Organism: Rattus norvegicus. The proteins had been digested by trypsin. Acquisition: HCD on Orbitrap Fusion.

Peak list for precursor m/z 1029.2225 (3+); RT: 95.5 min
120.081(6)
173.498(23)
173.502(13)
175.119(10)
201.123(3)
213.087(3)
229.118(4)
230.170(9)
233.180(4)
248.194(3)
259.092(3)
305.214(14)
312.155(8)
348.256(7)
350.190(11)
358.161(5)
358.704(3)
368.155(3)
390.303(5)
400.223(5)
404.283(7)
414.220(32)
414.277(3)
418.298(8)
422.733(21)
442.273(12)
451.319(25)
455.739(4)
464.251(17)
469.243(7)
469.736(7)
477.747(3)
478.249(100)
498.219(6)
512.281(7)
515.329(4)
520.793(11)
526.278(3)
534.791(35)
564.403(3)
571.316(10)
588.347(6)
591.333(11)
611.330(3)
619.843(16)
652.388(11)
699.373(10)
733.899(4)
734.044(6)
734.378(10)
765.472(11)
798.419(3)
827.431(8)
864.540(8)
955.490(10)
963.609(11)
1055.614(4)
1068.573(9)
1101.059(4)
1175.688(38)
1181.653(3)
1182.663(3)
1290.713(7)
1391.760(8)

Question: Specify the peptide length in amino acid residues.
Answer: The peptide is 24 residues long.

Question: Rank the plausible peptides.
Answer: [TMTpro]-HEQQQLLGVEEVTDPDVVLHNLLR (confidence 99%)

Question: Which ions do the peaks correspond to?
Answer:
y1 +R 175.119
y4 +NLL 515.329
y5 +H 652.388
y6 +L 765.472
y7 +V 864.540
y8 +V 963.609
y10 +PD 1175.688
y10++ 588.347
y11 +D 1290.713
y12 +T 1391.760
b1 +[TMTpro]-H 442.273
b2 +E 571.316
b3 +Q 699.373
b3++ 350.190
b4 +Q 827.431
b4++ 414.220
b5 +Q 955.490
b5++ 478.249
b6 +L 1068.573
b6++ 534.791
b7 +L 1181.653
b7++ 591.333
b8++ +G 619.843
b10++ +VE 733.899
b11++ +E 798.419
b5-H2O++ 469.243
b5-NH3++ 469.736
b6-NH3++ 526.278
b8-NH3++ 611.330
a1 414.277
internal VT 201.123
internal DP 213.087
internal VE 229.118
internal EE 259.092
internal PDV 312.155
internal VEE 358.161
cleaved tag 305.214
b7 M+1 1182.663

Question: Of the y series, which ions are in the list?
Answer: y1, y4, y5, y6, y7, y8, y10, y11 and y12.

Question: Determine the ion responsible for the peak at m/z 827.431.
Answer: m/z 827.431 represents b4, namely the first 4 residues (HEQQ), charge 1+.

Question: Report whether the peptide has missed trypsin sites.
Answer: Zero missed sites.

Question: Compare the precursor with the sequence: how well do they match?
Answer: From the calculated m/z, 1029.2249, an error of -2.3 ppm follows.